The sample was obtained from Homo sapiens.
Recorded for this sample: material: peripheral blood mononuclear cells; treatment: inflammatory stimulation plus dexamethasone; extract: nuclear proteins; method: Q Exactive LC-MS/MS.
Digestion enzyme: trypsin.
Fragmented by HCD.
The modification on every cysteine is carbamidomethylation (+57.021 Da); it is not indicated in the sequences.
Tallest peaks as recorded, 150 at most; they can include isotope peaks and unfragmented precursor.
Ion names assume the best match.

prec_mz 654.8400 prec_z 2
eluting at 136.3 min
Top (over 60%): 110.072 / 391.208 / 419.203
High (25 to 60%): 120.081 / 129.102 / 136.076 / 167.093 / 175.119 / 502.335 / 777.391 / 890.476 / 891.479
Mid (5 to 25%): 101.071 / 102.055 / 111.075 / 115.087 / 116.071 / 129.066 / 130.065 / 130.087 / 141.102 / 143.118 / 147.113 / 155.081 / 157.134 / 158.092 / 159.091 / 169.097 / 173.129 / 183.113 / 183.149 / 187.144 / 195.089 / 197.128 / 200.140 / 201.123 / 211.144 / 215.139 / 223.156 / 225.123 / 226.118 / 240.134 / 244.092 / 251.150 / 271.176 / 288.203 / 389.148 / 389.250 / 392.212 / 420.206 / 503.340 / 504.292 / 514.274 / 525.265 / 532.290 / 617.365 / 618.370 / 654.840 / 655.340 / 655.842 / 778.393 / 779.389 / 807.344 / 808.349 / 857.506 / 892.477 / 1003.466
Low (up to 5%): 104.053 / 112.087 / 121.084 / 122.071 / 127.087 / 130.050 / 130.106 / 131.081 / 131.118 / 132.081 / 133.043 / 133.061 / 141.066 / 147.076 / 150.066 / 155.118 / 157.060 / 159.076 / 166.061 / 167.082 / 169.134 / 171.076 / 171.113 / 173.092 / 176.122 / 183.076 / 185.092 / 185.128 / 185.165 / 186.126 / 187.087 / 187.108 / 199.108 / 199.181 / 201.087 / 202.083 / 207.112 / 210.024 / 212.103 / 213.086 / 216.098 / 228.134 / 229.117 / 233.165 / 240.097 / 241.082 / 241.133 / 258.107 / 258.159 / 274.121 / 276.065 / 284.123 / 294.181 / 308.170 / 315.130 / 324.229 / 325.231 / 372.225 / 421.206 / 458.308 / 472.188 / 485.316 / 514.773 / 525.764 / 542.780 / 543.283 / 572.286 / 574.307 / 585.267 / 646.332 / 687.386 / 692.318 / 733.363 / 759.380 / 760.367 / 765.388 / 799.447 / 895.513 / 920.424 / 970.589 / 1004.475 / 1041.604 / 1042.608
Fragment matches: 101.071 [imm(Q)] | 110.072 [imm(H)] | 111.075 [imm(H) isotope] | 112.087 [imm(R-17)] | 133.043 [imm(C(cam))] | 143.118 [int. LG-28] | 158.092 [y1-17] | 167.093 [int. GH-28] | 171.113 [int. LG] | 175.119 [y1] | 176.122 [y1 isotope] | 187.144 [int. LT-28] | 195.089 [int. GH] | 197.128 [a2] | 201.123 [int. DL-28] | 207.112 [b2-18] | 215.139 [int. LT] | 223.156 [int. HL-28] | 225.123 [b2] | 229.117 [int. DL] | 251.150 [int. HL] | 271.176 [y2-17] | 274.121 [int. LC] | 276.065 [int. CD] | 288.203 [y2] | 308.170 [int. LGH] | 372.225 [y3-17] | 389.148 [int. LCD] | 389.250 [y3] | 391.208 [a4] | 392.212 [a4 isotope] | 419.203 [b4] | 420.206 [b4 isotope] | 421.206 [b4 2nd isotope] | 502.335 [y4] | 503.340 [y4 isotope] | 504.292 [a5] | 514.274 [y8^2] | 514.773 [y8^2 isotope] | 532.290 [b5] | 542.780 [y9^2] | 543.283 [y9^2 isotope] | 617.365 [y5] | 618.370 [y5 isotope] | 646.332 [prec-17^2] | 654.840 [prec^2] | 655.340 [prec^2 isotope] | 655.842 [prec^2 2nd isotope] | 692.318 [b6] | 759.380 [y6-18] | 760.367 [y6-17] | 777.391 [y6] | 778.393 [y6 isotope] | 807.344 [b7] | 808.349 [b7 isotope] | 890.476 [y7] | 891.479 [y7 isotope] | 892.477 [y7 2nd isotope] | 920.424 [b8] | 1003.466 [b9-18] | 1004.475 [b9-18 isotope]
Suggested sequence: [Gln->pyro-Glu]-QLGHLCDLTIR, probability 99%
PTMs: cyclisation to pyroglutamate on the N-terminus | Chemical formula: C56H93N17O17S | Matched intensity: 64% | Source protein: Zinc finger and BTB domain-containing protein 7B (ZBTB7B, O15156) | Taxon: Homo sapiens | Residues the ladder does not order: Q1-L2